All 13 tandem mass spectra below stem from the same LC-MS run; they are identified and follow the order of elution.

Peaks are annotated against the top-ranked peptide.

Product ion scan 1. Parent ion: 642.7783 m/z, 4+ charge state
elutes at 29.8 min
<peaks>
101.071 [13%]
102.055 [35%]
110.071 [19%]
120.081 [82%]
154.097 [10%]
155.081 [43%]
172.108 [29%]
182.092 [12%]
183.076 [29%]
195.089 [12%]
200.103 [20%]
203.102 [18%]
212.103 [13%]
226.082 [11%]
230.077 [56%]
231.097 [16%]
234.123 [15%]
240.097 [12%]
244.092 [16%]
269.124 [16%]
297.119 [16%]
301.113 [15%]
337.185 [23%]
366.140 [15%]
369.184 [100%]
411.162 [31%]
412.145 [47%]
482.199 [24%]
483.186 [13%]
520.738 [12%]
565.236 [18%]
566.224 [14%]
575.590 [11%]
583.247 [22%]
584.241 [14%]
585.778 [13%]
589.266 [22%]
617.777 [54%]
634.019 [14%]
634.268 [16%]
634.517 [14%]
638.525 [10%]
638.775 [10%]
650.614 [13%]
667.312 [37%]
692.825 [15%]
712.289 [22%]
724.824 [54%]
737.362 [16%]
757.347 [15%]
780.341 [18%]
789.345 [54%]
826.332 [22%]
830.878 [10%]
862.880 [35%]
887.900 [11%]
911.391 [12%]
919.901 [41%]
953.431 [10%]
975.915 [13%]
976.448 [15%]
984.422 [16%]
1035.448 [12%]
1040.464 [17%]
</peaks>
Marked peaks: 101.07 a1+, 102.06 E immonium, 110.07 H immonium, 120.08 F immonium, 172.11 a2+, 182.09 b2-H2O+, 183.08 b2-NH3+, 195.09 internal GH, 200.10 b2+, 203.10 internal TE-CO, 226.08 internal EN-H2O, 230.08 internal GGD, 231.10 internal TE, 240.10 b3-NH3+, 244.09 internal EN, 297.12 b4-NH3+, 301.11 internal AGGD, 337.19 y6-CH4SO++, 369.18 y6++, 411.16 b5-H2O+, 412.15 b5-NH3+, 482.20 b6-H2O+, 483.19 b6-NH3+, 520.74 y9++, 575.59 y15+++, 583.25 b7-H2O+, 585.78 y11-CH4SO++, 589.27 y10++, 617.78 y11++, 638.53 precursor-NH3++++, 638.78 precursor-NH3++++ 13C, 667.31 y12++, 692.83 y13-CH4SO++, 712.29 b8-H2O+, 724.82 y13++, 737.36 y6+, 757.35 y14-CH4SO++, 780.34 y14-H2O++, 789.35 y14++, 826.33 b9-H2O+, 830.88 y15-CH4SO++, 862.88 y15++, 887.90 y16-CH4SO++, 911.39 y16-NH3++, 919.90 y16++, 953.43 y8+, 975.92 y17-NH3++, 984.42 y17++, 1040.46 y9+
Possible peptides:
* QAGGDATENFEDVGHSTDAREM[+15.9949]SK, probability 0.99
Theoretical neutral mass: 2567.0830 Da | Precursor mass error: +0.4 ppm | Species: Homo sapiens

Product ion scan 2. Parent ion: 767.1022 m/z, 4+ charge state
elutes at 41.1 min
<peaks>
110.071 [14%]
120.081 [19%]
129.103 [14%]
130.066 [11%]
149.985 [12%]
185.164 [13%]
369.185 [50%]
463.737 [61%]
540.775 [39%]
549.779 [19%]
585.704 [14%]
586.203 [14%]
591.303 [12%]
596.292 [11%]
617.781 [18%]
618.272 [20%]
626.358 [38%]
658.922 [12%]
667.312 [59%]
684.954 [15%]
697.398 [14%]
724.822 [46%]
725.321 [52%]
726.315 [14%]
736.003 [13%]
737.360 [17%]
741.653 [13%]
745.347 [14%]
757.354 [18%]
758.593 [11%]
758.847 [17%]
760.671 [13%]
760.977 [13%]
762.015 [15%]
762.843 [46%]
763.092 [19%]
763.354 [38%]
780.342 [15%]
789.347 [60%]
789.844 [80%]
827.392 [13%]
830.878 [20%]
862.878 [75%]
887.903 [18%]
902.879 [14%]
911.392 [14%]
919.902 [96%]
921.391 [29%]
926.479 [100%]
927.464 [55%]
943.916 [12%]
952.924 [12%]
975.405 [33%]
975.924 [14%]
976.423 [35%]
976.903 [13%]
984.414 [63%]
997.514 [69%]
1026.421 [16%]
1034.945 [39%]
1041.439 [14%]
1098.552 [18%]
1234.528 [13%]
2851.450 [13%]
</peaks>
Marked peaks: 110.07 H immonium, 120.08 F immonium, 129.10 y1-H2O+, 185.16 a2+, 369.19 y6++, 463.74 b9++, 540.78 b11-H2O++, 549.78 b11++, 617.78 y11++, 626.36 b5+, 667.31 y12++, 697.40 b6+, 724.82 y13++, 725.32 y13++ 13C, 737.36 y6+, 762.84 precursor-NH3++++, 763.09 precursor-NH3++++ 13C, 780.34 y14-H2O++, 789.35 y14++, 789.84 y14++ 13C, 830.88 y15-CH4SO++, 862.88 y15++, 887.90 y16-CH4SO++, 911.39 y16-NH3++, 919.90 y16++, 926.48 b9+, 975.41 y17-H2O++, 984.41 y17++, 997.51 b10+, 1026.42 y18-NH3++, 1034.95 y18++, 1098.55 b11+
Possible peptides:
* VLREQAGGDATENFEDVGHSTDAREM[+15.9949]SK, probability 0.90
Theoretical neutral mass: 3064.3792 Da | Precursor mass error: +0.2 ppm | Species: Homo sapiens

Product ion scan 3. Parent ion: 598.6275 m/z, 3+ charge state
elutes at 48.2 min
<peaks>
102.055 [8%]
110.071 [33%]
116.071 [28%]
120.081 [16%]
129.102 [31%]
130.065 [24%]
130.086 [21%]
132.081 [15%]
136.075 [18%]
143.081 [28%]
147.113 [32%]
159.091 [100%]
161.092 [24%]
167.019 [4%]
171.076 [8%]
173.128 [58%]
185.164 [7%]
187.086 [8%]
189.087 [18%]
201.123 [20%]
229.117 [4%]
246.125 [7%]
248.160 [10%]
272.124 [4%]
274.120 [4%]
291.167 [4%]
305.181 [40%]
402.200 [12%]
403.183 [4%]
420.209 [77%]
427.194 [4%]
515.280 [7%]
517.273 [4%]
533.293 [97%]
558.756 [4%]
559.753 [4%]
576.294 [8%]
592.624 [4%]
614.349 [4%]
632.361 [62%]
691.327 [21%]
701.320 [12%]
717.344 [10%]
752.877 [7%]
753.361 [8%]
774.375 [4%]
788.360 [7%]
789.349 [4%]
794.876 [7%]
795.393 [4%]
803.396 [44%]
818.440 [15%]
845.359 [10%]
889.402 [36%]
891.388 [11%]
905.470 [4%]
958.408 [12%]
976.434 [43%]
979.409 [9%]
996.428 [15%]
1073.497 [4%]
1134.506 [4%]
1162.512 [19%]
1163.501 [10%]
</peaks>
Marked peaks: 102.06 E immonium, 116.07 y2-NH3++, 129.10 y1-H2O+, 130.09 y1-NH3+, 147.11 y1+, 159.09 W immonium, 161.09 a2+, 171.08 b2-H2O+, 189.09 b2+, 201.12 internal LN[+0.9840]-CO, 229.12 internal LN[+0.9840], 246.13 internal SW-CO, 248.16 y2+, 272.12 b3-H2O+, 274.12 internal SW, 305.18 y3+, 402.20 y4-H2O+, 403.18 y4-NH3+, 420.21 y4+, 515.28 y5-H2O+, 517.27 b5+, 533.29 y5+, 592.62 precursor-H2O+++, 614.35 y6-H2O+, 632.36 y6+, 752.88 y14++, 774.38 b8+, 794.88 y15-NH3++, 803.40 y15++, 818.44 y7+, 889.40 b9+, 905.47 y8+, 976.43 b10+, 1162.51 b11+
Possible peptides:
* STTARAEGDSWVLN[+0.9840]GTK, probability 0.99
Theoretical neutral mass: 1792.8592 Da | Precursor mass error: +0.8 ppm | Species: Homo sapiens

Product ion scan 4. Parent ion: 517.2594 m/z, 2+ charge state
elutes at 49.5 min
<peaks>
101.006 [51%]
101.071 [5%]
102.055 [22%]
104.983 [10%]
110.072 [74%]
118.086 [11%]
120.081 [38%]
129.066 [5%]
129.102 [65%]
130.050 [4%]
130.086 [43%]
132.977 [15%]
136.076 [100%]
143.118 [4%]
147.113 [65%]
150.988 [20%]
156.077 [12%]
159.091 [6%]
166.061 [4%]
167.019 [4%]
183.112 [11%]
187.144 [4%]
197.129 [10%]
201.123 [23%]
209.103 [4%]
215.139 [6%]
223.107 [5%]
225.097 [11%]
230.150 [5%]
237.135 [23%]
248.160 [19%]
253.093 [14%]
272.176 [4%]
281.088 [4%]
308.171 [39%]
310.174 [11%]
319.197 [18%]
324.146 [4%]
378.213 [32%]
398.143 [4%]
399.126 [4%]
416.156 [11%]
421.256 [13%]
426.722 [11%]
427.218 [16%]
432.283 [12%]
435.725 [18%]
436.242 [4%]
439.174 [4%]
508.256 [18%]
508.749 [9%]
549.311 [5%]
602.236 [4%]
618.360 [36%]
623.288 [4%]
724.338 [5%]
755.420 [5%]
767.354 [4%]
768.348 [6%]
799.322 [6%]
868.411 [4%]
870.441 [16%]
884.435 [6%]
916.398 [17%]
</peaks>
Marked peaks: 110.07 H immonium, 129.10 y1-H2O+, 130.09 y1-NH3+, 136.08 Y immonium, 147.11 y1+, 159.09 W immonium, 225.10 internal N[+0.9840]H-CO, 230.15 y2-H2O+, 248.16 y2+, 253.09 internal N[+0.9840]H, 319.20 y3+, 324.15 internal HW, 378.21 y6++, 398.14 b3-H2O+, 399.13 b3-NH3+, 416.16 b3+, 426.72 y7-H2O++, 427.22 y7-NH3++, 432.28 y4+, 435.73 y7++, 439.17 internal N[+0.9840]HW, 508.26 precursor-H2O++, 508.75 precursor-NH3++, 602.24 b4+, 618.36 y5+, 755.42 y6+, 768.35 b6-H2O+, 870.44 y7+
Possible peptides:
* YN[+0.9840]HWLATK, probability 0.99
Theoretical neutral mass: 1032.5029 Da | Precursor mass error: +1.3 ppm | Species: Homo sapiens

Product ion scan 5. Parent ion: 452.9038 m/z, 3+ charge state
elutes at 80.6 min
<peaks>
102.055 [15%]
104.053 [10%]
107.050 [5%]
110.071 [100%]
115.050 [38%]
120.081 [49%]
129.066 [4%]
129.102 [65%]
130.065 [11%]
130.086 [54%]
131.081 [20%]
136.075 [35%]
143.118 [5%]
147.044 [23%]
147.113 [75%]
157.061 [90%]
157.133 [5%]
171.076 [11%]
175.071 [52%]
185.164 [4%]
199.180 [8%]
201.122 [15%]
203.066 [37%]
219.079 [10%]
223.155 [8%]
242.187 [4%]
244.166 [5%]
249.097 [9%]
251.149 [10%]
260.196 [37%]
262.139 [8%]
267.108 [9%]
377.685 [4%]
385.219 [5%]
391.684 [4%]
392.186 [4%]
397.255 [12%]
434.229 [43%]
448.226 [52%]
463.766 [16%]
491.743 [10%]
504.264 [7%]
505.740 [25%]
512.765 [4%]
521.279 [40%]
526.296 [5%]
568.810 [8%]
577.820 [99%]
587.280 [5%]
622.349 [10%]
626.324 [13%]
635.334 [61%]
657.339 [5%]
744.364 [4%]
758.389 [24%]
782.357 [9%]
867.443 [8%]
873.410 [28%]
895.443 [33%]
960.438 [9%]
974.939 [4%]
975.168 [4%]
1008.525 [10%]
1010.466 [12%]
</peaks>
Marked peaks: 102.06 E immonium, 104.05 M immonium, 110.07 H immonium, 129.10 y1-H2O+, 130.09 y1-NH3+, 147.11 y1+, 175.07 a2+, 203.07 b2+, 223.16 internal HI-CO, 242.19 y2-H2O+, 249.10 internal EH-H2O, 251.15 internal HI, 260.20 y2+, 267.11 internal EH, 385.22 internal LDR, 397.26 y3+, 463.77 y7++, 512.77 y8-NH3++, 521.28 y8++, 526.30 y4+, 568.81 y9-H2O++, 577.82 y9++, 587.28 b5+, 626.32 y10-H2O++, 635.33 y10++, 657.34 y5+, 960.44 b8+
Possible peptides:
* SDLDRIMEHIK, probability 0.99
Theoretical neutral mass: 1355.6867 Da | Precursor mass error: +2.1 ppm | Species: Homo sapiens

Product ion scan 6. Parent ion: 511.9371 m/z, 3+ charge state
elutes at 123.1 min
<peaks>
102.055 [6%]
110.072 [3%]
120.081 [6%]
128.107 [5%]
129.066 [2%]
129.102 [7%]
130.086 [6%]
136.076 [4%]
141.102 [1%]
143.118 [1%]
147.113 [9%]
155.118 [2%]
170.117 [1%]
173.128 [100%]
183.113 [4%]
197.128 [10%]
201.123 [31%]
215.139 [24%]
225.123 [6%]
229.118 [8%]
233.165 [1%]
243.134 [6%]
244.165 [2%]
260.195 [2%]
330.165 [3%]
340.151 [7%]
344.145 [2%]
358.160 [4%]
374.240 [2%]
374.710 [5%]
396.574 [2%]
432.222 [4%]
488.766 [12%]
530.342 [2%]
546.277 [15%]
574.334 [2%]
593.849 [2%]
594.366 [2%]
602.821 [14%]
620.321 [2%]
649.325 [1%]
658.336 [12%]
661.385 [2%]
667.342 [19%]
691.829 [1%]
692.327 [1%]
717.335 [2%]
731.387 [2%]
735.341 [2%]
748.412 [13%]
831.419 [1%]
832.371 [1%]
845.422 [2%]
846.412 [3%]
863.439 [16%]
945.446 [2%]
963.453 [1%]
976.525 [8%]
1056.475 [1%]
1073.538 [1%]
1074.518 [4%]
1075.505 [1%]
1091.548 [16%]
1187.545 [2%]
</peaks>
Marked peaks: 102.06 E immonium, 129.10 y1-H2O+, 130.09 y1-NH3+, 147.11 y1+, 173.13 a2+, 183.11 b2-H2O+, 201.12 b2+, 215.14 internal LE-CO, 225.12 internal LE-H2O, 229.12 internal ID, 243.13 internal LE, 260.20 y2+, 330.17 b3+, 340.15 internal EID-H2O, 344.15 internal DLD, 358.16 internal EID, 374.24 y3+, 374.71 y6++, 432.22 y7++, 488.77 y8++, 530.34 y4+, 546.28 y9++, 602.82 y10++, 658.34 y11-H2O++, 661.39 y5+, 667.34 y11++, 731.39 y6-NH3+, 748.41 y6+, 845.42 y7-H2O+, 846.41 y7-NH3+, 863.44 y7+, 976.53 y8+, 1073.54 y9-H2O+, 1074.52 y9-NH3+, 1091.55 y9+
Possible peptides:
* SLEIDLDSMRNLK, probability 0.99
Theoretical neutral mass: 1532.7868 Da | Precursor mass error: +1.7 ppm | Species: Homo sapiens

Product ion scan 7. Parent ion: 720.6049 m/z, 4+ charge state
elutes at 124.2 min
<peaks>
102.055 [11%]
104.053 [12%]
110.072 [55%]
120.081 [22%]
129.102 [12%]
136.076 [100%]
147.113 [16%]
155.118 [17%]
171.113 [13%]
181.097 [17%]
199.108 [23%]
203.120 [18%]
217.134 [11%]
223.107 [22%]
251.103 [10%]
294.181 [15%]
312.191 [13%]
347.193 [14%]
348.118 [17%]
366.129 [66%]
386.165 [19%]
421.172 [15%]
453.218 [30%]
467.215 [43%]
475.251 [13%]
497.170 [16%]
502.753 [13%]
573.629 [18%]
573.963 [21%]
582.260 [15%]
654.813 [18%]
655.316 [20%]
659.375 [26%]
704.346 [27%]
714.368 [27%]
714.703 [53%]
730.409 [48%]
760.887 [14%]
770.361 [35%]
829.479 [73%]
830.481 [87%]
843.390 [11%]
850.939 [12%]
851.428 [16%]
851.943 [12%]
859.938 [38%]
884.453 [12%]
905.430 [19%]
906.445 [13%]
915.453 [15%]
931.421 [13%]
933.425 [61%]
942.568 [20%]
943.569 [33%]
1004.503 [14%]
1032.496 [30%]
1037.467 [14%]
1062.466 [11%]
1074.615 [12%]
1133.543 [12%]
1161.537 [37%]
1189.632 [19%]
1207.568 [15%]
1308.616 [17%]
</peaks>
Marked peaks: 102.06 E immonium, 104.05 M immonium, 110.07 H immonium, 136.08 Y immonium, 203.12 a2+, 294.18 internal PTI-H2O, 312.19 internal PTI, 386.17 y3+, 467.22 b8++, 573.63 y17+++, 573.96 y17+++ 13C, 654.81 y13++, 655.32 y13++ 13C, 704.35 y14++, 760.89 y15++, 770.36 b7+, 843.39 y8+, 850.94 y17-H2O++, 859.94 y17++, 905.43 a8+, 915.45 y18-H2O++, 933.43 b8+, 1004.50 a9+, 1032.50 b9+, 1037.47 y10+, 1133.54 a10+, 1161.54 b10+, 1207.57 y12+, 1308.62 y13+
Possible peptides:
* VMDRPGNYVEPTIVTGLGHDASIAHTE, probability 0.90
Theoretical neutral mass: 2878.3920 Da | Precursor mass error: -0.5 ppm | Species: Homo sapiens

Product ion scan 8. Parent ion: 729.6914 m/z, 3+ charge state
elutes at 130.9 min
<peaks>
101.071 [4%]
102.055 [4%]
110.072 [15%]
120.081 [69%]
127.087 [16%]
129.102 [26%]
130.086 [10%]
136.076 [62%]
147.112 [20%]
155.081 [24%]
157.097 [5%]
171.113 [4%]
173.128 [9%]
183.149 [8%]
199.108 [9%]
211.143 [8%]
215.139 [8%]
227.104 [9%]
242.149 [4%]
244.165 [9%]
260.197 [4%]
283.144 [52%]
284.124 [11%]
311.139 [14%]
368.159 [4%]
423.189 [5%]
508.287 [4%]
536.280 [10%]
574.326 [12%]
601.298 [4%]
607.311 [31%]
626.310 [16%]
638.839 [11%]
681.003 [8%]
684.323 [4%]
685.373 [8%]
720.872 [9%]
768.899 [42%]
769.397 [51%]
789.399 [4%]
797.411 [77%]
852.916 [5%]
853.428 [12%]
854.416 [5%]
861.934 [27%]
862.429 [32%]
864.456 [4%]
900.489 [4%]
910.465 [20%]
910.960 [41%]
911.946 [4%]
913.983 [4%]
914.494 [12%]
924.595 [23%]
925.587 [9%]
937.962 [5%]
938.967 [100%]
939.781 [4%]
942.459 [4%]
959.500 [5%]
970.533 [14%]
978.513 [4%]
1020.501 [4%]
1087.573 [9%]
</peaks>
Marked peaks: 102.06 E immonium, 120.08 F immonium, 127.09 internal GP-CO, 129.10 internal GV-CO, 136.08 Y immonium, 155.08 internal GP, 157.10 internal GV, 171.11 internal GL, 199.11 internal PE-CO, 227.10 internal PE, 242.15 y3-H2O+, 283.14 a2+, 284.12 internal GPE, 311.14 b2+, 368.16 b3+, 574.33 y6+, 607.31 y18+++, 626.31 y19+++, 638.84 y13++, 768.90 y15++, 769.40 y15++ 13C, 797.41 y16++, 852.92 y17-H2O++, 853.43 y17-NH3++, 861.93 y17++, 862.43 y17++ 13C, 910.47 y18++, 910.96 y18++ 13C, 938.97 y19++, 1020.50 y20++
Possible peptides:
* FYGPEGPYGVFAGRDASRGLA, probability 0.90
Theoretical neutral mass: 2186.0545 Da | Precursor mass error: -1.0 ppm | Species: Homo sapiens

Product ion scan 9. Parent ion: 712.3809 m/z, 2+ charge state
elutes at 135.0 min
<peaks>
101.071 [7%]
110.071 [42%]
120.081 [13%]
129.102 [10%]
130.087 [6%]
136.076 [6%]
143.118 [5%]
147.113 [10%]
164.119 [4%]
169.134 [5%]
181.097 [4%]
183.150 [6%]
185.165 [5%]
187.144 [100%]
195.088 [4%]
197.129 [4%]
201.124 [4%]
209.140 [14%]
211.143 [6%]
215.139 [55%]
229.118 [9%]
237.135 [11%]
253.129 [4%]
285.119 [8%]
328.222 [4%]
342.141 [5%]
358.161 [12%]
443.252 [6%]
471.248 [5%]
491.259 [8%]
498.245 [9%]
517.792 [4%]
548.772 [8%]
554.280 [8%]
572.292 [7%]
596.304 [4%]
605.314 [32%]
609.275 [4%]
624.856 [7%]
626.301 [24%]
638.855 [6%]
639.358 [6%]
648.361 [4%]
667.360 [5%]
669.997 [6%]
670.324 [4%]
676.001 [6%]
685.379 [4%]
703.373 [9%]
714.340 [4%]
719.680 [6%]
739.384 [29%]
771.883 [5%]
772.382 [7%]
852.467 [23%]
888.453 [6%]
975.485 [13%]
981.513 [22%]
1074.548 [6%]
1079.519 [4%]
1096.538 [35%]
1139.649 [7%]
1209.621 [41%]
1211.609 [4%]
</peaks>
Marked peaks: 101.07 Q immonium, 110.07 H immonium, 187.14 a2+, 195.09 internal GH, 197.13 b2-H2O+, 201.12 internal LD-CO, 215.14 b2+, 229.12 internal LD, 285.12 y2+, 328.22 b3+, 342.14 y3+, 358.16 internal LDE, 443.25 b4+, 471.25 internal ILDE, 491.26 y8++, 498.25 y4+, 548.77 y9++, 554.28 b5-H2O+, 572.29 b5+, 596.30 y10-H2O++, 605.31 y10++, 609.28 y5-NH3+, 626.30 y5+, 638.86 b11++, 639.36 b11++ 13C, 667.36 b6-H2O+, 685.38 b6+, 703.37 precursor-H2O++, 739.38 y6+, 852.47 y7+, 981.51 y8+, 1079.52 y9-NH3+, 1096.54 y9+, 1139.65 b10+, 1209.62 y10+
Possible peptides:
* TILDELIQRGHE, probability 0.99
Theoretical neutral mass: 1422.7467 Da | Precursor mass error: +0.4 ppm | Species: Homo sapiens

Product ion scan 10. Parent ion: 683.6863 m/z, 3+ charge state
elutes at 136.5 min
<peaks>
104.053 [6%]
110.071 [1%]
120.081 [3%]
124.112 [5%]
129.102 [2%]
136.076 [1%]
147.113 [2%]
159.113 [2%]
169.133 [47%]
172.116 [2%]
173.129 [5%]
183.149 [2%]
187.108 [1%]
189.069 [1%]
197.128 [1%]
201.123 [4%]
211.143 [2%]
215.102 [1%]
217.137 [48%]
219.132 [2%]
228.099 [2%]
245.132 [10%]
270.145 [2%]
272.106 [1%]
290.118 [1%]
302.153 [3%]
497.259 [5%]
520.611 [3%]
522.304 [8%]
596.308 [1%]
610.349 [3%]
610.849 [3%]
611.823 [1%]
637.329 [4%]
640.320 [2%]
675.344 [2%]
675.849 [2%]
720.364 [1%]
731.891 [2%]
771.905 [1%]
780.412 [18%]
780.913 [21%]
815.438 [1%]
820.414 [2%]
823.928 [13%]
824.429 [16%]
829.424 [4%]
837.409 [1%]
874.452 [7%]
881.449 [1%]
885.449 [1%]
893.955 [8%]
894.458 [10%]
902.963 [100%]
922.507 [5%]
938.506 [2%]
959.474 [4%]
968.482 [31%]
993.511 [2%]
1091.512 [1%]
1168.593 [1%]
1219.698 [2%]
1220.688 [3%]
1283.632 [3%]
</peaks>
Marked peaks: 104.05 M immonium, 120.08 F immonium, 173.13 internal SI-CO, 183.15 internal PL-CO, 189.07 internal MG, 201.12 internal SI, 211.14 internal PL, 217.14 a2+, 245.13 b2+, 272.11 internal MGT-H2O, 290.12 internal MGT, 302.15 b3+, 497.26 y8++, 522.30 y4+, 637.33 y5+, 675.34 y11++, 675.85 y11++ 13C, 731.89 y12++, 771.91 y13-NH3++, 780.41 y13++, 780.91 y13++ 13C, 823.93 y14++, 824.43 y14++ 13C, 837.41 y7+, 874.45 y15++, 893.96 y16-H2O++, 894.46 y16-NH3++, 902.96 y16++, 959.47 y17-H2O++, 968.48 y17++, 993.51 y8+, 1091.51 y9-NH3+
Possible peptides:
* IMGTSPLQIDRAEDRSIF, probability 0.99
Theoretical neutral mass: 2048.0361 Da | Precursor mass error: +0.5 ppm | Species: Homo sapiens

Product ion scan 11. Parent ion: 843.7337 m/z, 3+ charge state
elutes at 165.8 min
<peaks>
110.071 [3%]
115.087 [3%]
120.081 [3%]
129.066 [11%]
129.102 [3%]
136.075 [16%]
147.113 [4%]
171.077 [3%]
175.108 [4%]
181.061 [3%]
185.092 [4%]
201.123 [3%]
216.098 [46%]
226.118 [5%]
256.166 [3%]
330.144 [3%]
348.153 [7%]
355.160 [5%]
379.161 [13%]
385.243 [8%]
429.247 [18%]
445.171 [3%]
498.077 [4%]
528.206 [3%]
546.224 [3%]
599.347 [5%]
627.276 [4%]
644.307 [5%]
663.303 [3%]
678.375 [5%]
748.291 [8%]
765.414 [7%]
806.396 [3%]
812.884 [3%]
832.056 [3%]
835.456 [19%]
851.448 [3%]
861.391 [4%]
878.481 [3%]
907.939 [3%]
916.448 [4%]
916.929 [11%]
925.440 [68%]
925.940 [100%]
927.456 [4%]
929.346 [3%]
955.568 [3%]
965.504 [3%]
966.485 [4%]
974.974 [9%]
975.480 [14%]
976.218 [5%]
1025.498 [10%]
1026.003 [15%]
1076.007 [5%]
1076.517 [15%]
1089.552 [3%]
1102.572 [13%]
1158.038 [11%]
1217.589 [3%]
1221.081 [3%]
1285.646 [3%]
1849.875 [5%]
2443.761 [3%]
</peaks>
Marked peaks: 110.07 H immonium, 120.08 F immonium, 129.10 y1-H2O+, 136.08 Y immonium, 147.11 y1+, 185.09 internal SP, 201.12 internal TV, 216.10 b2+, 226.12 internal PQ, 355.16 internal PQE, 379.16 b3+, 663.30 b6-NH3+, 678.38 y5+, 765.41 y6+, 812.88 y13++, 916.93 y15-NH3++, 925.44 y15++, 925.94 y15++ 13C, 974.97 y16++, 975.48 y16++ 13C, 1025.50 y17++, 1026.00 y17++ 13C, 1849.88 y15+
Possible peptides:
* TNYTTVPQEFMDHSISPFMRK, probability 0.99
Theoretical neutral mass: 2528.1828 Da | Precursor mass error: -1.4 ppm | Species: Homo sapiens

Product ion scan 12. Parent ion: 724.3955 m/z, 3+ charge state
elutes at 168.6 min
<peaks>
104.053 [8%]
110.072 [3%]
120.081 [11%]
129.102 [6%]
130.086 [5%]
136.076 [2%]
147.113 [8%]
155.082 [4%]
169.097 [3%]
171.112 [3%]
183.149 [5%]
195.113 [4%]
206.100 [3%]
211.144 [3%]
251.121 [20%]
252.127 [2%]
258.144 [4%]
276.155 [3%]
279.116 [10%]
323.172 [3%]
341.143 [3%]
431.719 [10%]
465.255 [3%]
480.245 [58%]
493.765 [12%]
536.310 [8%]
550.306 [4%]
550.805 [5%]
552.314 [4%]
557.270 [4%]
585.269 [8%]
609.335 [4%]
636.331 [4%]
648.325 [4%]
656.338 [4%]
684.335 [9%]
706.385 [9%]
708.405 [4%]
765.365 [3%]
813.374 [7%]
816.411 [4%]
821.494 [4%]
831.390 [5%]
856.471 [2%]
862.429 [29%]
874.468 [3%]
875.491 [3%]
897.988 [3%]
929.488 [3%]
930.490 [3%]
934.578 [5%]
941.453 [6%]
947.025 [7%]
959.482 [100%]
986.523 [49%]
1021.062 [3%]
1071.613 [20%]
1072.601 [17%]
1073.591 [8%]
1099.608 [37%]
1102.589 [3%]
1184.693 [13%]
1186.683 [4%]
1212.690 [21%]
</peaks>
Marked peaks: 104.05 M immonium, 120.08 F immonium, 129.10 y1-H2O+, 130.09 y1-NH3+, 147.11 y1+, 169.10 internal PA, 171.11 internal LG, 183.15 internal LP-CO, 195.11 internal PP, 211.14 internal LP, 251.12 a2+, 258.14 y2-H2O+, 276.16 y2+, 279.12 b2+, 341.14 internal PEN, 431.72 y7++, 465.26 b8++, 480.25 y8++, 493.77 b9++, 550.31 b10++, 585.27 internal PPENF, 636.33 y5+, 648.33 b5+, 684.34 internal PPENFV, 816.41 b7+, 862.43 y7+, 947.03 y17++, 959.48 y8+, 986.52 b9+, 1071.61 a10+, 1099.61 b10+, 1184.69 a11+, 1212.69 b11+
Possible peptides:
* MFVNRPALGILPPENFVEK, probability 0.99
Theoretical neutral mass: 2170.1609 Da | Precursor mass error: +1.7 ppm | Species: Homo sapiens

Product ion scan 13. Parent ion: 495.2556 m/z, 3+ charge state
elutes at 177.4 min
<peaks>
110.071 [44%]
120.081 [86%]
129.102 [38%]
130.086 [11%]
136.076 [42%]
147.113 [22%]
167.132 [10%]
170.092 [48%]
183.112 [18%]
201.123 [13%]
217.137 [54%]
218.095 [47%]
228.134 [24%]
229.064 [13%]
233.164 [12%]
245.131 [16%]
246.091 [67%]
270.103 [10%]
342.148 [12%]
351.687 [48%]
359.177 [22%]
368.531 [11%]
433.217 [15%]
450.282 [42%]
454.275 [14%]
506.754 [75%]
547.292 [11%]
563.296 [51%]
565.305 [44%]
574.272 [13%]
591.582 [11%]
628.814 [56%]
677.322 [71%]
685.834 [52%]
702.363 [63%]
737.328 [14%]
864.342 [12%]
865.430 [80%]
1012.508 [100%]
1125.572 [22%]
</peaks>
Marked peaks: 110.07 H immonium, 120.08 F immonium, 129.10 y1-H2O+, 130.09 y1-NH3+, 136.08 Y immonium, 147.11 y1+, 217.14 internal ML-CO, 218.10 internal NM-CO, 228.13 b2+, 245.13 internal ML, 246.09 internal NM, 342.15 b3-NH3+, 351.69 y5++, 359.18 b3+, 433.22 y6++, 450.28 y3+, 506.75 y7++, 547.29 y4-H2O+, 563.30 y8++, 565.31 y4+, 628.81 y9++, 677.32 y10-NH3++, 685.83 y10++, 702.36 y5+, 865.43 y6+, 1012.51 y7+, 1125.57 y8+
Possible peptides:
* INMLFYHDRFK, probability 0.99
Theoretical neutral mass: 1482.7442 Da | Precursor mass error: +0.5 ppm | Species: Homo sapiens

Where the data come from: In terms of species, the sample is from Homo sapiens. Conditions of this sample: method: Q Exactive, LC-MS/MS. Spectra were acquired by HCD fragmentation.